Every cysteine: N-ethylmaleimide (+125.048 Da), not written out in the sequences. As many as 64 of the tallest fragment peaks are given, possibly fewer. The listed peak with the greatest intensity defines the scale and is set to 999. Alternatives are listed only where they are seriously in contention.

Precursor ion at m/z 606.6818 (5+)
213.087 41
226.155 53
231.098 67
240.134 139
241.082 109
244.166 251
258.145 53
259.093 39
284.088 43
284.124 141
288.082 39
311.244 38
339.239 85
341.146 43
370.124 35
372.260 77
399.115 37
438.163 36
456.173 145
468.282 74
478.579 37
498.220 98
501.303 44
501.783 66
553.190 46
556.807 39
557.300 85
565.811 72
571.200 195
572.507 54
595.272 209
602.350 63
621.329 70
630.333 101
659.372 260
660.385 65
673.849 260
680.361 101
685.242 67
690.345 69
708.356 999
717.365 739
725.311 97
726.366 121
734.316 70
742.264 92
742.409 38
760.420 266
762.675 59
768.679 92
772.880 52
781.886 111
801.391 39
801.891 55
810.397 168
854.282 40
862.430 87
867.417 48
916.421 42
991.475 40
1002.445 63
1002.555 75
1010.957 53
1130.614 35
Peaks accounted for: 244.166 y2, 372.260 y3, 501.303 y4, 602.350 y5, 659.372 y6, 760.420 y7, 1002.555 y8, 501.783 y8^2, 1130.614 y9, 565.811 y9^2, 630.333 y10^2, 673.849 y11^2, 717.365 y12^2, 478.579 y12^3, 781.886 y13^2, 810.397 y14^2, 867.417 y15^2, 1010.957 y18^2, 768.679 y21^3, 259.093 b2, 726.366 b6, 734.316 b14^2, 226.155 y2-H2O, 742.409 y7-H2O, 556.807 y9-H2O^2, 557.300 y9-NH3^2, 621.329 y10-H2O^2, 772.880 y13-H2O^2, 801.391 y14-H2O^2, 801.891 y14-NH3^2, 916.421 y16-NH3^2, 1002.445 y18-NH3^2, 241.082 b2-H2O, 370.124 b3-H2O, 498.220 b4-H2O, 595.272 b5-H2O, 708.356 b6-H2O, 862.430 b8-H2O, 991.475 b9-H2O, 725.311 b14-H2O^2, 231.098 a2, 240.134 internal EK-H2O, 258.145 internal EK, 284.124 internal PGE, 288.082 internal GDD, 339.239 internal KPL, 341.146 internal PGEG, 456.173 internal PGEGD, 468.282 internal EKPL, 571.200 internal PGEGDD
Candidates:
1. EEEKPLPGEGDDNGESSEQK[GG]TGTEKPK: almost certain, 99%
Intensity explained: 89%
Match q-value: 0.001
Protein match: BSD domain-containing protein (CELE_Y97E10AR.6, Q965R9)
Taxon: Caenorhabditis elegans
Precursor neutral mass: 3028.373 Da
Termini: one end was not made by the enzyme
Stretches of unproven order: E3-L6, P7-E9, G10-D12, P26-K27

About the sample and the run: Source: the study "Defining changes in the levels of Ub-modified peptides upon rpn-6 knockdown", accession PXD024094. The sample was obtained from Caenorhabditis elegans. Worms lysed in urea, trypsin digested, diGly (K-ε-GG) antibody enrichment of Ub-peptides, C18 StageTip cleanup, label-free LC-MS/MS on Q Exactive Plus. Protein cleavage by trypsin. The method of fragmentation was HCD.